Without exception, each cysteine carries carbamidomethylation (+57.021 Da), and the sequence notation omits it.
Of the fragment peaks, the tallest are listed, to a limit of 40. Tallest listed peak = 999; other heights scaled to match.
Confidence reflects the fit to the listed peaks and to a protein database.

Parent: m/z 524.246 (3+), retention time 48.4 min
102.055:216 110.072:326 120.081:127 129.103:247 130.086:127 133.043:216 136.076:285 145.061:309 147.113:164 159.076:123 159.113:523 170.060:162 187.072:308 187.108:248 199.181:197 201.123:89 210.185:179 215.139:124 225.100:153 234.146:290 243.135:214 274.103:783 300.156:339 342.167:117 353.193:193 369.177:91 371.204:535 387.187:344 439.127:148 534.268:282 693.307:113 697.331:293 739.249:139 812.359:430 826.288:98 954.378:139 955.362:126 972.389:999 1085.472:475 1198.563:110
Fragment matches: y7 at 972.389 | internal-SGE at 274.103 | y3 at 371.204 | a2 at 159.113 | y8 at 1085.472 | y6 at 812.359 | internal-SGEL at 387.187 | internal-GEL at 300.156 | immonium H at 110.072 | internal-SG at 145.061 | internal-GE at 187.072 | y5 at 697.331 | y2 at 234.146 | immonium Y at 136.076 | y4 at 534.268 | b2 at 187.108 | y1-H2O at 129.103 | immonium C(cam) at 133.043 | immonium E at 102.055 | internal-EL at 243.135 | y3-H2O at 353.193 | y1 at 147.113 | internal-HS at 225.100 | internal-CDY at 439.127 | y7-H2O at 954.378 | y1-NH3 at 130.086 | y7-NH3 at 955.362 | internal-EL-CO at 215.139 | internal-GE-CO at 159.076 | y9 at 1198.563
Ranked matches:
#1 VSGELLCDYYHSK (99%)
PTMs: only the fixed ones | Chemical formula: C69H103N17O23S | Calculated monoisotopic mass: 1569.7133 Da | Source protein: L-threonine 3-dehydrogenase (CD630_17920, Q187A2) | Protein's organism: Clostridioides difficile

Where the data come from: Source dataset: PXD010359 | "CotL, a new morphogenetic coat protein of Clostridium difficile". Organism of origin: Clostridioides difficile 630. Experimental condition: strain: 630; material: spores; extract: total spore proteins, urea 8 M. Proteins were subjected to digestion with trypsin. The mass spectrometer used was Q Exactive HF, with HCD as the fragmentation method.